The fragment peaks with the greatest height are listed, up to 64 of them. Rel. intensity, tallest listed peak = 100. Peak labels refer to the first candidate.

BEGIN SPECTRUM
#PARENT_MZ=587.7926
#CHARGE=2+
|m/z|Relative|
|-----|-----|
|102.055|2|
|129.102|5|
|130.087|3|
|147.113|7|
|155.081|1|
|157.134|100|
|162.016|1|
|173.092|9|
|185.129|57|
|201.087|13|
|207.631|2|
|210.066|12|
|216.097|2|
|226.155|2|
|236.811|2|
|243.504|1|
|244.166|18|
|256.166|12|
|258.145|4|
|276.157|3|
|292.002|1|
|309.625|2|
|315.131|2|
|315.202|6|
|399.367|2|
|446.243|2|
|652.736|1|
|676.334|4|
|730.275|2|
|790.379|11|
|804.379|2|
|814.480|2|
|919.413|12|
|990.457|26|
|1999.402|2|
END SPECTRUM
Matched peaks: 102.055 (imm. E), 129.102 (y1-H2O), 130.087 (y1-NH3), 147.113 (y1), 157.134 (a2), 173.092 (int AE-CO), 185.129 (b2), 201.087 (int AE), 216.097 (int NT), 226.155 (y2-H2O), 244.166 (y2), 256.166 (b3), 315.131 (int AEN), 315.202 (y3), 446.243 (y4), 676.334 (y6), 790.379 (y7), 919.413 (y8), 990.457 (y9)
Possible peptides: {"ALAENTEMAPK": "99%"}
PTMs: none
Chemical formula: C49H83N13O18S
Precursor mass error: +0.6 ppm
Explained intensity: 88%
Cleavages seen: 8 of 10
Observed mass: 1173.571 Da
Residues whose order the peaks leave open: A1-L2, T6-E7

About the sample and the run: The material is from Cupriavidus necator H16. Sample conditions: strain: Re2058/pCB113 (derived from H16); material: promoter pull-down eluate from crude protein extract; medium: mineral salts medium with canola oil and urea; treatment: promoter DNA pull-down. The sample was digested using trypsin. The peptides were measured on Q Exactive HF. Peaks come from MaxQuant's processed lists, in which most multiply charged fragments are given as 1+.